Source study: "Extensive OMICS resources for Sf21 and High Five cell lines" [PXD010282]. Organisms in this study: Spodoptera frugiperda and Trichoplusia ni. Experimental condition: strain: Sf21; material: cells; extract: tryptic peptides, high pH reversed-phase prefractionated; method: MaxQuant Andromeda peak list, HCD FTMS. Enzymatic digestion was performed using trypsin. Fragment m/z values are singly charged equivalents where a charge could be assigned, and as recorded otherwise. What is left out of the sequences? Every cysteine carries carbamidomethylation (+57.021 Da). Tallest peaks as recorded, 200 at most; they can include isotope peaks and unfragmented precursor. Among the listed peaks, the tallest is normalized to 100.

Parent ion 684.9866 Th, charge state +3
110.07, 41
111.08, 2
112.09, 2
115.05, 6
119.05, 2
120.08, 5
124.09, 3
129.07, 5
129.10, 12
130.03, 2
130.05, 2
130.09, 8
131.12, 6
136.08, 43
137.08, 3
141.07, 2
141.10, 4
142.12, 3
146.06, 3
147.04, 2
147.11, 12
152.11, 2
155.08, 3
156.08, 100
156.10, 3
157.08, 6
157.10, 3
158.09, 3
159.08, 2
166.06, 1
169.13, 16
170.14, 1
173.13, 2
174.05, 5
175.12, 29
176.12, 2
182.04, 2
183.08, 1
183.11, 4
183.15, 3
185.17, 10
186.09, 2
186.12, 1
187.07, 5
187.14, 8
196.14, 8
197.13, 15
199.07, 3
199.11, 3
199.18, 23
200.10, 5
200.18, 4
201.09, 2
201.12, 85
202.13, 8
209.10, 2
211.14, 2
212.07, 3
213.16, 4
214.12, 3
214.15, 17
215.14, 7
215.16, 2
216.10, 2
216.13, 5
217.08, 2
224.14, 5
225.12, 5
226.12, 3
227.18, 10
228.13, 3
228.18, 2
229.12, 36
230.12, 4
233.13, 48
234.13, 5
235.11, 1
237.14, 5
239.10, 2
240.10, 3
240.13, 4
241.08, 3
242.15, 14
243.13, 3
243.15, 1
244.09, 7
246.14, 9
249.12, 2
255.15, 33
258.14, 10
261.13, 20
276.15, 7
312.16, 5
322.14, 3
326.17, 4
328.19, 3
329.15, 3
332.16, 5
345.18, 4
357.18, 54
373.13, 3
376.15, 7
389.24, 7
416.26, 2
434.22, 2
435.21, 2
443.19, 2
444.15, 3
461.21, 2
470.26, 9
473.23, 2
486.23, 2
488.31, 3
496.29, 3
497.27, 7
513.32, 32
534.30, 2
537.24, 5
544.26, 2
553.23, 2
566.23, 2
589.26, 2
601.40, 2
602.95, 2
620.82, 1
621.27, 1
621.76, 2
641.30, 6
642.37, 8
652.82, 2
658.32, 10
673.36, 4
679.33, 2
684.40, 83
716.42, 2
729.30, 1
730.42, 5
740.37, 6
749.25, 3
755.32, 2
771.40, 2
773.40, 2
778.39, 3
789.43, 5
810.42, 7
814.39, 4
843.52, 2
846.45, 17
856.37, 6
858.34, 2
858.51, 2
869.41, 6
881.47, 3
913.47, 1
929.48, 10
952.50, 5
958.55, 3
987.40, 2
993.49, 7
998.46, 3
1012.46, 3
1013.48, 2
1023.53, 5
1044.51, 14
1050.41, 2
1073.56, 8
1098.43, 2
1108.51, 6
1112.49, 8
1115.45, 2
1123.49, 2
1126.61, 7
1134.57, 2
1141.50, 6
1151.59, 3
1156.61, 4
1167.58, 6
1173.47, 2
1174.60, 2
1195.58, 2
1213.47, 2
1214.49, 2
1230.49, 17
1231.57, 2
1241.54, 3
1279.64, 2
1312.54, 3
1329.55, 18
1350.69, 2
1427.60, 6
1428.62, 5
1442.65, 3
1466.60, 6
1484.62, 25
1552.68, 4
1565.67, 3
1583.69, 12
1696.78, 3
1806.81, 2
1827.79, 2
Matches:
- DIQIVGGEENEEVRDDVH	very high
Modifications: none | Formula: C84H133N25O35 | Mass error: -0.8 ppm | Cleavages seen: 13 of 17 | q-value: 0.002 | Species: Spodoptera frugiperda | Precursor neutral mass: 2051.938 Da | Cleavage: one end was not made by the enzyme | Residues whose order the peaks leave open: D1-I2, G7-E8, R14-D16
Peaks accounted for:
  110.07 H immonium
  111.08 H immonium isotope
  112.09 R-NH3 immonium
  156.08 y_1
  157.08 y_1 isotope
  201.12 a_2
  202.13 a_2 isotope
  229.12 b_2
  230.12 b_2 isotope
  237.14 y_2-H2O
  244.09 int(GGE)
  255.15 y_2
  357.18 b_3
  373.13 int(EEN)
  435.21 y_7^2
  470.26 b_4
  486.23 int(VRDD)
  621.27 y_10^2
  641.30 y_5
  740.37 y_6
  869.41 y_7
  998.46 y_8
  1112.49 y_9
  1241.54 y_10
  1427.60 y_12
  1484.62 y_13
  1565.67 y_14-H2O
  1583.69 y_14
  1696.78 y_15
  1806.81 y_16-H2O